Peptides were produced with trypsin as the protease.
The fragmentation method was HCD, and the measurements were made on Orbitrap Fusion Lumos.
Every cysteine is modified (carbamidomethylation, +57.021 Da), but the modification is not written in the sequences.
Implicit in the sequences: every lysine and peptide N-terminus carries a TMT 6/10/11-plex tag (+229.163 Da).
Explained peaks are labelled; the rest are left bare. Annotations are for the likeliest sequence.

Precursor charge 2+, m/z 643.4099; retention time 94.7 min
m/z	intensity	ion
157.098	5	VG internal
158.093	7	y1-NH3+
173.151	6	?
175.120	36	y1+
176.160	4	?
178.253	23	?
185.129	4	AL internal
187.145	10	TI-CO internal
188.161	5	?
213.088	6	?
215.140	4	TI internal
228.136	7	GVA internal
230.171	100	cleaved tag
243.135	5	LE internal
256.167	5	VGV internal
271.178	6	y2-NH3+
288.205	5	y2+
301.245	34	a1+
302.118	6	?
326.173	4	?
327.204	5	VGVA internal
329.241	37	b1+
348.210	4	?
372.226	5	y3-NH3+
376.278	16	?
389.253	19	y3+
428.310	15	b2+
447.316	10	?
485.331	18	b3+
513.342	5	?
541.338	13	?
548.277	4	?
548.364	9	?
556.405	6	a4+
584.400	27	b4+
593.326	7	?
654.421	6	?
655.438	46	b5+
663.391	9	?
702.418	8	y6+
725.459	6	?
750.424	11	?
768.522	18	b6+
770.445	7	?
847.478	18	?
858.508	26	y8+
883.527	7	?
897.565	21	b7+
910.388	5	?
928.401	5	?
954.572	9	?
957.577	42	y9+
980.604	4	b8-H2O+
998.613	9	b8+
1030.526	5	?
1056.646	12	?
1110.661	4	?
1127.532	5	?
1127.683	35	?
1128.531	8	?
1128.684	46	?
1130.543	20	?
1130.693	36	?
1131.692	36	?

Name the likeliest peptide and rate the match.
VVGVALETIR
How sure: 99%
Could also be: nothing close

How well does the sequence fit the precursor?
The calculated m/z equals 643.4057; accordingly, the error equals +6.5 ppm.

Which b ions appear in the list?
b1, b2, b3, b4, b5, b6, b7 and b8.